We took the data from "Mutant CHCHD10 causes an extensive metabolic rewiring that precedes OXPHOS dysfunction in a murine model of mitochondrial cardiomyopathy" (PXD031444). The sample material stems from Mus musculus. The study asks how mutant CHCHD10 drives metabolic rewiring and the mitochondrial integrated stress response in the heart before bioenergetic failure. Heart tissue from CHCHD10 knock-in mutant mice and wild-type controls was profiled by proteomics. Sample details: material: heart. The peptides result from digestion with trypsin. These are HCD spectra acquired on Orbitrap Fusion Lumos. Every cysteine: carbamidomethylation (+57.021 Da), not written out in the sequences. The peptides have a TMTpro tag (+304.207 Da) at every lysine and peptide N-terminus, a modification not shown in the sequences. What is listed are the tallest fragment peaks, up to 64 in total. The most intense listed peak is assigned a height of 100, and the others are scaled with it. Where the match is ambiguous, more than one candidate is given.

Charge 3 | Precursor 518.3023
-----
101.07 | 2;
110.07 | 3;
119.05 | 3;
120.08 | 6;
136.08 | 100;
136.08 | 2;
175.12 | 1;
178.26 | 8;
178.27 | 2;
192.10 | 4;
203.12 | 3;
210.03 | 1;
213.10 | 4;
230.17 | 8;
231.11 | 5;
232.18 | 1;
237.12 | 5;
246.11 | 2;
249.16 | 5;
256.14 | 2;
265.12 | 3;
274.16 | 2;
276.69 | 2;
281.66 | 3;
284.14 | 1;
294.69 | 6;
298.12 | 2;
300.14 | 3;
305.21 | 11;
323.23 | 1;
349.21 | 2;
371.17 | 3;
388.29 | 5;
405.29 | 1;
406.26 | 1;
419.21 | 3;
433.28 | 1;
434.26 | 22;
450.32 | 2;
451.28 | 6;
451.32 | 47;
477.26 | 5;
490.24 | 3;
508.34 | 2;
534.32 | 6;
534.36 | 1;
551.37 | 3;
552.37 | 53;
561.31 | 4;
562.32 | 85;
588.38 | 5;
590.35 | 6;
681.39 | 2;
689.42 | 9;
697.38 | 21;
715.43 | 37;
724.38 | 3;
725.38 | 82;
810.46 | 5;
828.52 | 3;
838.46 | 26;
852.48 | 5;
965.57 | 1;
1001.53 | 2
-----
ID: EQYLYTK [almost certain]
Modifications: only the fixed ones
Elemental formula: C60[13C]14H115N11[15N]4O20
Calculated monoisotopic mass: 1551.8794 Da
Error: +3.7 ppm
Bond coverage: 6 of 6
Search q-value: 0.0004
Species: Mus musculus
Order not fixed by the main ion series: none
Fragment annotation:
101.07	Imm-Q
136.08	Imm-Y
237.12	internal-YT-CO
265.12	internal-YT
276.69	y2++
305.21	cleaved tag
349.21	y3-H2O++
406.26	a1
434.26	b1
451.32	y1
534.32	a2
534.36	y2-H2O
552.37	y2
562.32	b2
715.43	y3
725.38	b3
810.46	a4
828.52	y4
838.46	b4
1001.53	b5